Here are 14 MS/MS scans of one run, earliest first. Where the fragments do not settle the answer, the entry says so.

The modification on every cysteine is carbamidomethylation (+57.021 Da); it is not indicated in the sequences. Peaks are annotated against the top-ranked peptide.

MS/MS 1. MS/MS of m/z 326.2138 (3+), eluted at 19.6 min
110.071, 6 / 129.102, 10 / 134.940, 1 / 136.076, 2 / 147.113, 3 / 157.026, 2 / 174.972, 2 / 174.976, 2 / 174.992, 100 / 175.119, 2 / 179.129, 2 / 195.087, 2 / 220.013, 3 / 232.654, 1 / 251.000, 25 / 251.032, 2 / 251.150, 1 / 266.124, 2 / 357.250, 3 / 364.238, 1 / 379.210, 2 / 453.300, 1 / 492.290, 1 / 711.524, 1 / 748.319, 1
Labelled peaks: y1 +K = 147.113; y3 +PI = 357.250; y3++ = 179.129; y8++ = 453.300; b3 +AGH = 266.124; b4 +I = 379.210; b5 +I = 492.290; y1-H2O = 129.102; H immonium = 110.071
ID: AGHIIKPIK
Chance of being right: 0.90

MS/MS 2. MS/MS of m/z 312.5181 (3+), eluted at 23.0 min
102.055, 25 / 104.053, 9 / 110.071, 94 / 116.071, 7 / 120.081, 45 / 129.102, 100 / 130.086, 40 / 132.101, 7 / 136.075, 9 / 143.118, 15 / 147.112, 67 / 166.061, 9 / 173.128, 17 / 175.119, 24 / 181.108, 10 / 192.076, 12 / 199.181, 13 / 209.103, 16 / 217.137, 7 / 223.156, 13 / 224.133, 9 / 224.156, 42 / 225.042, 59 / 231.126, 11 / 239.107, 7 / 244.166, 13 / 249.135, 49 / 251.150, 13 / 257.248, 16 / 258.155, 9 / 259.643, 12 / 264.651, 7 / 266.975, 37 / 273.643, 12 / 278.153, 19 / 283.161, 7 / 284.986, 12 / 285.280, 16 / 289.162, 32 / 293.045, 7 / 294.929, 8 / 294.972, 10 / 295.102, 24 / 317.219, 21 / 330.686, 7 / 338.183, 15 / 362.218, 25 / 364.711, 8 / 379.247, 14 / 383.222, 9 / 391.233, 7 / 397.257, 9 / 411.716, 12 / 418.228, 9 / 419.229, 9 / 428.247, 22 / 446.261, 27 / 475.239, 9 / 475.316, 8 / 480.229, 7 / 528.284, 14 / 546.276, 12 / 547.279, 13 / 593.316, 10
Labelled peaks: no ion series assigned
ID: not identified

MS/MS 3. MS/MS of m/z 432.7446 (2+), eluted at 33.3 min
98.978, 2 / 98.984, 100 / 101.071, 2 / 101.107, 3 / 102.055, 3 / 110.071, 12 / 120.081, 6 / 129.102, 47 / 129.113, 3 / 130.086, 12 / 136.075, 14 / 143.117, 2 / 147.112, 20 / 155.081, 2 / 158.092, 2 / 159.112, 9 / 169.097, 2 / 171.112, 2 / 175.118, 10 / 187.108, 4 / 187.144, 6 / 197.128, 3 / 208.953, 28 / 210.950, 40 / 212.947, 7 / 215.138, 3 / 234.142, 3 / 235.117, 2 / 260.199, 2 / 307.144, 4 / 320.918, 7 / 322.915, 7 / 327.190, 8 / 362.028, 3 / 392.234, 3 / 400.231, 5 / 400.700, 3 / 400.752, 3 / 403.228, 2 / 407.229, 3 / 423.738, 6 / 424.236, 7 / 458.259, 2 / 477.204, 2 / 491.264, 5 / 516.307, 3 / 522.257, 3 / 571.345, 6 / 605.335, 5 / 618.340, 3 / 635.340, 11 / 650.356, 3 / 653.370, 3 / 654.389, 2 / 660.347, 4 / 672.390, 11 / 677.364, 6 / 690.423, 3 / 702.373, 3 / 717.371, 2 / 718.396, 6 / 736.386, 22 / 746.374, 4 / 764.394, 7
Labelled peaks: y1 +K = 147.112; y2 +I = 260.199; y3 +M[+15.9949] = 407.229; y4 +D = 522.257; y5 +L = 635.340; y6 +T = 736.386; b4 = 458.259; y1-H2O = 129.102; y1-NH3 = 130.086; y5-CH4SO = 571.345; y6-CH4SO = 672.390; a1 = 101.107; parent-H2O++ = 423.738; parent-NH3++ = 424.236
ID: KTLDM[+15.9949]IK
Chance of being right: 0.98

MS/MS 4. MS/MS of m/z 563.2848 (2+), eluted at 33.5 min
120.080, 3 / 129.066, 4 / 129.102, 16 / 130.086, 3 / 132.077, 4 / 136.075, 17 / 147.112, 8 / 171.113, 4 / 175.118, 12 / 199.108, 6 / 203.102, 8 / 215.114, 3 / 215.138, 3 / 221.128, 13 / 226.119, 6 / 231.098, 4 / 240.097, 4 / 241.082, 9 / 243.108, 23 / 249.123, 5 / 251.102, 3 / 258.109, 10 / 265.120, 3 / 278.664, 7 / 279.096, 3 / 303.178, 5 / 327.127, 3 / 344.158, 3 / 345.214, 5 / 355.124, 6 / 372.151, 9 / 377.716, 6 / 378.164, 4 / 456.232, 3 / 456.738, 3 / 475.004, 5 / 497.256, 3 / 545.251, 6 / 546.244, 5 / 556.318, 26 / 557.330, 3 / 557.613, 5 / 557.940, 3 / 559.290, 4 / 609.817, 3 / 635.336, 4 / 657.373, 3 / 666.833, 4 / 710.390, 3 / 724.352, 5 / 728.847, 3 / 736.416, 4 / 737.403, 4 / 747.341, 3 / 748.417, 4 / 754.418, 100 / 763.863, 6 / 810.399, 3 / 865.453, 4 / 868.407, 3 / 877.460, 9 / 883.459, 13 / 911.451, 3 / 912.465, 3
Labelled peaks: y1 +K = 147.112; y6 = 635.336; y7 +I = 748.417; y8 +E = 877.460; b2 +TF = 249.123; b3 +E = 378.164; y1-H2O = 129.102; y1-NH3 = 130.086; a2 = 221.128; F immonium = 120.080
ID: TFEISASDKK
Chance of being right: 0.45
Competing matches: something else (0.55)

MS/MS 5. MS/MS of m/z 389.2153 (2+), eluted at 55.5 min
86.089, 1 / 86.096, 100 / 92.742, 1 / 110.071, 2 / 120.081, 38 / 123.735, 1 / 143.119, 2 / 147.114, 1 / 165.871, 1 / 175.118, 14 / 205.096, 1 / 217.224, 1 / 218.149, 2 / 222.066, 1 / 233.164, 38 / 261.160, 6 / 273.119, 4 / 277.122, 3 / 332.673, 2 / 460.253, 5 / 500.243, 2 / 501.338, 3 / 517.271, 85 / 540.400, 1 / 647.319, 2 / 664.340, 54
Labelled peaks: y1 +R = 175.118; y4 +GLD = 460.253; y5 +G = 517.271; y6 +F = 664.340; y6++ = 332.673; b2 +IF = 261.160; y2-NH3 = 273.119; y5-NH3 = 500.243; y6-NH3 = 647.319; a2 = 233.164; FG internal = 205.096; L/I immonium = 86.096; F immonium = 120.081
ID: IFGGLDR
Chance of being right: 0.70
Competing matches: something else (0.30)

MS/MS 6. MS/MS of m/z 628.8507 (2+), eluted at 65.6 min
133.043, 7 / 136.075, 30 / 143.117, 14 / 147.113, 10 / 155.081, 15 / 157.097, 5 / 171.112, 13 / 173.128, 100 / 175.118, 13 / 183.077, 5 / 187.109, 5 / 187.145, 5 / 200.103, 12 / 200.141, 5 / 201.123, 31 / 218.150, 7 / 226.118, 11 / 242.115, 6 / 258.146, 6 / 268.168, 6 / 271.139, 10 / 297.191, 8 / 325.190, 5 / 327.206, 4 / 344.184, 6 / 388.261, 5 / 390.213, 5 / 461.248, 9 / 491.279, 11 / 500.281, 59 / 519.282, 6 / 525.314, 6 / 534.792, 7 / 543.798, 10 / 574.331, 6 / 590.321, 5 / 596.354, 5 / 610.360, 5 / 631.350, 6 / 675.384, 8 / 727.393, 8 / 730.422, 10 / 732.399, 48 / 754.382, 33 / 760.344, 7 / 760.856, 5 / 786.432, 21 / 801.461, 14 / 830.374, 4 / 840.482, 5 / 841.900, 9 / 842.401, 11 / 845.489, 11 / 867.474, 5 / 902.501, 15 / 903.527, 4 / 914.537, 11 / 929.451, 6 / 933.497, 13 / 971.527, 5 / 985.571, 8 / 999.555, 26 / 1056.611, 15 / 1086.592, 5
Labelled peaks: y1 +R = 175.118; y3 +SQ = 390.213; y4 +A = 461.248; y5 +L = 574.331; y6 +T = 675.384; y7 +G = 732.399; y8 +I = 845.489; y9 +G = 902.501; y10 +P = 999.555; y10++ = 500.281; y11 +S = 1086.592; y11++ = 543.798; b2 +GL = 171.112; b3 +S = 258.146; y10-H2O++ = 491.279; y11-H2O++ = 534.792; a2 = 143.117; SPG internal = 242.115; PGIG internal = 325.190
ID: GLSPGIGTLASQR
Chance of being right: 0.99

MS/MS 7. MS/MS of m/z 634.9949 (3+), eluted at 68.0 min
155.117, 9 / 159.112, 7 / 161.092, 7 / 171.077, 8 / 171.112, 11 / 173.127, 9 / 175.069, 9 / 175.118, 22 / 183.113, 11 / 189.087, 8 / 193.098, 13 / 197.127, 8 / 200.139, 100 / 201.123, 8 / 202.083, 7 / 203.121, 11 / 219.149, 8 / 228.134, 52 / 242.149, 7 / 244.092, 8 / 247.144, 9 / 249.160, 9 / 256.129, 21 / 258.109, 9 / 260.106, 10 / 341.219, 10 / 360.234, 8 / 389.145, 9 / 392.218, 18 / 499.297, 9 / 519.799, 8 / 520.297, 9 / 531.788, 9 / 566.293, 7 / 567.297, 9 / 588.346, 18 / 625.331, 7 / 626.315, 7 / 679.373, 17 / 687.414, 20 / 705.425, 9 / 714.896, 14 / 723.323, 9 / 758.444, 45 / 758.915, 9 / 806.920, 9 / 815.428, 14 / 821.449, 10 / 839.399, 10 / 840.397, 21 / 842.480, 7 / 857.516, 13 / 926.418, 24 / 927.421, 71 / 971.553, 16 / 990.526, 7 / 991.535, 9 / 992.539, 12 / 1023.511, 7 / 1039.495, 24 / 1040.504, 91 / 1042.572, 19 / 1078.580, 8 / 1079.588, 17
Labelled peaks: y1 +R = 175.118; y3 +GK = 360.234; y5 +ID = 588.346; y6 +V = 687.414; y7 +A = 758.444; y8 +V = 857.516; y9 +N = 971.553; y13++ = 679.373; y14++ +A = 714.896; y16++ +NS = 815.428; b2 +SS = 175.069; y16-NH3++ = 806.920; b3-H2O = 256.129
ID: SSVNSASDLANVAVIDGKR
Chance of being right: 0.90

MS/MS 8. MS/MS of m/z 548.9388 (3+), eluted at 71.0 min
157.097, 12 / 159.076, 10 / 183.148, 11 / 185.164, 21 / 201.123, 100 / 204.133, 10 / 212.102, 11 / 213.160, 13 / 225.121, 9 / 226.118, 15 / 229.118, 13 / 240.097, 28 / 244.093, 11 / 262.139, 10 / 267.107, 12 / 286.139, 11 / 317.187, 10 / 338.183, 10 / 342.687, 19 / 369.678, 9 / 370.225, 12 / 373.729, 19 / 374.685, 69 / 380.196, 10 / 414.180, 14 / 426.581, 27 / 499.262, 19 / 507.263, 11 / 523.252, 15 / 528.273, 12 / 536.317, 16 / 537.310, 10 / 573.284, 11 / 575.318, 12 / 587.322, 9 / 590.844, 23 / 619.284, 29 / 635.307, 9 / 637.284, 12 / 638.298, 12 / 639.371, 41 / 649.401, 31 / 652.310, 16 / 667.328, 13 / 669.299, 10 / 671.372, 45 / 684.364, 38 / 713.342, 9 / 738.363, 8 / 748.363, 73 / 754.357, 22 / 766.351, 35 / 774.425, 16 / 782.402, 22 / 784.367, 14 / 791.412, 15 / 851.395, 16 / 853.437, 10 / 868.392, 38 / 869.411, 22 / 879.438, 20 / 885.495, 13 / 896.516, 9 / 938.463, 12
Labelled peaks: y2 +GK = 204.133; y5 +M[+15.9949]TA = 523.252; y7 +PQ = 748.363; y7++ = 374.685; y10++ +HFI = 573.284; b5 = 637.284; b6 +F = 784.367; b10++ = 635.307; y7-CH4SO = 684.364; y7-CH4SO++ = 342.687; b2-H2O = 240.097; b5-H2O = 619.284; b6-H2O = 766.351; b7-H2O = 879.438
ID: EQIEHFIPQM[+15.9949]TAGK
Chance of being right: 0.99
Further peaks fit a co-eluting peptide: ISHVVLPVQPENALK, charge 3, m/z 548.65; its peaks: b2 = 201.123; b3 = 338.183; b5 = 536.317; b6 = 649.401; y6 = 671.372

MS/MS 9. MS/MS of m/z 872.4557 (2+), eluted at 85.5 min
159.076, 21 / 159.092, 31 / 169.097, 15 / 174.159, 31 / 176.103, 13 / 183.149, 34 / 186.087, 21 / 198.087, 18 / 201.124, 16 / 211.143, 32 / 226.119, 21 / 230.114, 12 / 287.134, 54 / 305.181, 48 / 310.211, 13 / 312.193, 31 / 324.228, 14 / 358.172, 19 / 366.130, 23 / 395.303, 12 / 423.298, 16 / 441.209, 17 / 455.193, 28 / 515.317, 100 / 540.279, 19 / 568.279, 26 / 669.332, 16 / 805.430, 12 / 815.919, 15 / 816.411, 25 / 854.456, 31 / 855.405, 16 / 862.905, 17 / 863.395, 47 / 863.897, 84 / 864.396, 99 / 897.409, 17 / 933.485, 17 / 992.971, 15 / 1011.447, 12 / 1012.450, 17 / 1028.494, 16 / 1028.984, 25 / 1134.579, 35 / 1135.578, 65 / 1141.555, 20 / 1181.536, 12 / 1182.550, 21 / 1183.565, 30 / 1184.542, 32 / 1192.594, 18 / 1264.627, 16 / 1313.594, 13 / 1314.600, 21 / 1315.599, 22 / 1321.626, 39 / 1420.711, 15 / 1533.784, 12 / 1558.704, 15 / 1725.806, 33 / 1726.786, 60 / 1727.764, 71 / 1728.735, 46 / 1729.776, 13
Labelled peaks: y7 = 805.430; y8 +Q = 933.485; y10 +CV = 1192.594; y11 +E = 1321.626; y12 +V = 1420.711; y13 +L = 1533.784; y14++ +P = 815.919; b2 +LP = 211.143; b3 +L = 324.228; b4 +V = 423.298; a2 = 183.149; a4 = 395.303
ID: LPLVECVQMTQAVQK
Chance of being right: 0.90

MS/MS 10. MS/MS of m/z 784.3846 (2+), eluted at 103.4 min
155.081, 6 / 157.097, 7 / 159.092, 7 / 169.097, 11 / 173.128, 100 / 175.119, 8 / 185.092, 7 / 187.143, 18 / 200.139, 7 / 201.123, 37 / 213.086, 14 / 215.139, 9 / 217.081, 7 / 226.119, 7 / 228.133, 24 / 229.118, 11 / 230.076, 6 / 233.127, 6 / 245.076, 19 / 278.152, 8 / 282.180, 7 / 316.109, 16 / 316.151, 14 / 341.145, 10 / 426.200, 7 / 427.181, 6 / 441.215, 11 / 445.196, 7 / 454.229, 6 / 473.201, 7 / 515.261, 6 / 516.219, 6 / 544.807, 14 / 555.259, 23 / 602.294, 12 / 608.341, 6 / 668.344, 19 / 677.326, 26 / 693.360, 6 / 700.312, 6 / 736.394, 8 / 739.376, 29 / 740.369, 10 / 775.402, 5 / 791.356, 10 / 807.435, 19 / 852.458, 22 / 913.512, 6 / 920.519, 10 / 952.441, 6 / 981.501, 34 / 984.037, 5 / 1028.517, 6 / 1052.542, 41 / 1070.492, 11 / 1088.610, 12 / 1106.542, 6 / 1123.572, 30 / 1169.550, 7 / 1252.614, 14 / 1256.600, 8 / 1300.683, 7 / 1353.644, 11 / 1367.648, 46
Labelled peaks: y2 +MK = 278.152; y3 +Y = 441.215; y4 +N = 555.259; y5 +L = 668.344; y6 +A = 739.376; y7 +L = 852.458; y8 +E = 981.501; y9 +A = 1052.542; y10 +A = 1123.572; y11 +E = 1252.614; y12 +D = 1367.648; b2 +TV = 201.123; b3 +D = 316.151; b4 +E = 445.196; y10-NH3 = 1106.542; b4-H2O = 427.181; a2 = 173.128; LN-CO internal = 200.139; DE-CO internal = 217.081; LN internal = 228.133; DE internal = 245.076
ID: TVDEAAELALNYMK
Chance of being right: 0.99

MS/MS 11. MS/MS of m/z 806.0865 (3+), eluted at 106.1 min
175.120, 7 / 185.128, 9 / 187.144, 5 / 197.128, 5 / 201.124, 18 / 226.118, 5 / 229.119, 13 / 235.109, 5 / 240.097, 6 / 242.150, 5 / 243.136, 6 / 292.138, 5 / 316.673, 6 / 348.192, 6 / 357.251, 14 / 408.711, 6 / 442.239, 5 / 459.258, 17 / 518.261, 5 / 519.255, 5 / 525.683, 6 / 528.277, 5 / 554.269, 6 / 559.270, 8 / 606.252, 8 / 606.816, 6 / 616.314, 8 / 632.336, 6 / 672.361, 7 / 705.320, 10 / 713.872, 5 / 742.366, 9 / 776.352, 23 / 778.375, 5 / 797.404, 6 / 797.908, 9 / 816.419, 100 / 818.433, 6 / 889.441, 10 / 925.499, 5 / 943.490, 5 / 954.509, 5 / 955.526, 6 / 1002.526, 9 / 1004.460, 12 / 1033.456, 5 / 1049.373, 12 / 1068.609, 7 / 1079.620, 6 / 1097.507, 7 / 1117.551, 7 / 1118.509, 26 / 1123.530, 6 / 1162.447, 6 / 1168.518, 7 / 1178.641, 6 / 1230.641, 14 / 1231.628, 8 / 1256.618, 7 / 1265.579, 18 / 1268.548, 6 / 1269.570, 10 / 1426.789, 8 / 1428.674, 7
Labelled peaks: y1 +R = 175.120; y6 = 632.336; y6++ = 316.673; y8 +PS = 816.419; y8++ = 408.711; b8 = 889.441; b9 +L = 1002.526; b10 +D = 1117.551; b10++ = 559.270; b11 +L = 1230.641; b12++ +L = 672.361; y5-NH3 = 518.261; y11-H2O++ = 528.277; b11-H2O++ = 606.816
ID: TSNTLEKDLDLLASVPSPSSVSR
Chance of being right: 0.90

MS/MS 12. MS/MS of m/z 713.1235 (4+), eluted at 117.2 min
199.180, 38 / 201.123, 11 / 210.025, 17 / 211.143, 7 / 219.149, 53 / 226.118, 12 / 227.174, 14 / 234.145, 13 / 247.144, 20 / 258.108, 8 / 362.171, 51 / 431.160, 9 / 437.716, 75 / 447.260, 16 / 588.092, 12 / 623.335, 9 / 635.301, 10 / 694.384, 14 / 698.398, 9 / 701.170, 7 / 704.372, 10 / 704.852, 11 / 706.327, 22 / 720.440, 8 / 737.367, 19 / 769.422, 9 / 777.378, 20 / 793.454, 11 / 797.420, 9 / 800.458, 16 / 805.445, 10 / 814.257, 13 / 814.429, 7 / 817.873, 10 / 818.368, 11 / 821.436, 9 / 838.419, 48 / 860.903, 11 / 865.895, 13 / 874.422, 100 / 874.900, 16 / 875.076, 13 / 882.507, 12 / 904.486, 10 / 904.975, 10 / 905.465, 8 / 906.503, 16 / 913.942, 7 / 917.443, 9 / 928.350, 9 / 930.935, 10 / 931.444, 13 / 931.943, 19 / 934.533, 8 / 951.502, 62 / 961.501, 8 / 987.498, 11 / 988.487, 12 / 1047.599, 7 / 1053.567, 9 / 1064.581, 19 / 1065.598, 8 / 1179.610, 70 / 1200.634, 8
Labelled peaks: no ion series assigned
ID: not identified

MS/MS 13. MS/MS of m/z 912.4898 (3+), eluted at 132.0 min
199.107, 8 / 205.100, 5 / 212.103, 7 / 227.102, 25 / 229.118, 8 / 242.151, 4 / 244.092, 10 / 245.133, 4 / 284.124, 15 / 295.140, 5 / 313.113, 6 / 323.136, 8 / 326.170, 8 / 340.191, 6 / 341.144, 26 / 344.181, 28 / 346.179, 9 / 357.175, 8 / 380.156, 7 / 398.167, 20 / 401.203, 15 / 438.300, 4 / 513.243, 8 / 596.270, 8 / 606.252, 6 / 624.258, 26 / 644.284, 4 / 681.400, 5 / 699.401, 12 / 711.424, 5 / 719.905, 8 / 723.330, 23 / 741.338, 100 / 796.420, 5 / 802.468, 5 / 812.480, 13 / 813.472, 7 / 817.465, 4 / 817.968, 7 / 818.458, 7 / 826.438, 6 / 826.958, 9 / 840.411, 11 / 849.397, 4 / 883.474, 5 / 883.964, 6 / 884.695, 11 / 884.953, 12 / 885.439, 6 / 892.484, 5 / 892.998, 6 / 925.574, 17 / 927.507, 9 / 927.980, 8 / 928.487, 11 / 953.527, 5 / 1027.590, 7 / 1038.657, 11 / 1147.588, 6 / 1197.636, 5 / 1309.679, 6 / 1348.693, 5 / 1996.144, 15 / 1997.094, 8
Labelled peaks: y3 +PEV = 344.181; y4 +G = 401.203; y7 +GGE = 644.284; y8 +P = 741.338; y9 +V = 840.411; b6 = 699.401; b7 +I = 812.480; b8 +L = 925.574; b9 +L = 1038.657; b25++ = 1309.679; y2-H2O = 229.118; y3-H2O = 326.170; y8-H2O = 723.330; b4-H2O = 438.300; b6-H2O = 681.400; b15-H2O++ = 817.465; b15-NH3++ = 817.968; b16-NH3++ = 883.474; PE-CO internal = 199.107; PGG internal = 212.103; PE internal = 227.102; QI internal = 242.151; DQ internal = 244.092; ML internal = 245.133; EGP internal = 284.124; PGGE internal = 341.144; ITM internal = 346.179; LDQ internal = 357.175; PGGEG internal = 398.167
ID: ITKLDQILLNGNNITMLVPGGEGPEV
Chance of being right: 0.90

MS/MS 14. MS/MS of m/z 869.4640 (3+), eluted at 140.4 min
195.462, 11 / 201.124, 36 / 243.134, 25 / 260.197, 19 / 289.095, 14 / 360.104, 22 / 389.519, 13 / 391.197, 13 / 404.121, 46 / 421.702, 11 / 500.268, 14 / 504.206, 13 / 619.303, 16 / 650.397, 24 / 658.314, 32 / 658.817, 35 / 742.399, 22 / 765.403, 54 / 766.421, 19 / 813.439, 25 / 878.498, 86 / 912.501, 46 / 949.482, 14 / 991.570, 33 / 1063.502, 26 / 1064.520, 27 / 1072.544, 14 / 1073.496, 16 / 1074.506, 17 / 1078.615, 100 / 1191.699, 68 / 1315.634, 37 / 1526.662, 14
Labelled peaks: no ion series assigned
ID: no reliable match

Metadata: Organism: Cricetulus griseus. The sample: strain: CHO-K1 (monoclonal antibody producing); material: cells; medium: SFM-II; treatment: temperature shift to 31 °C. The proteins underwent trypsin digestion. Instrument used: Orbitrap Eclipse. Fragmentation used: HCD.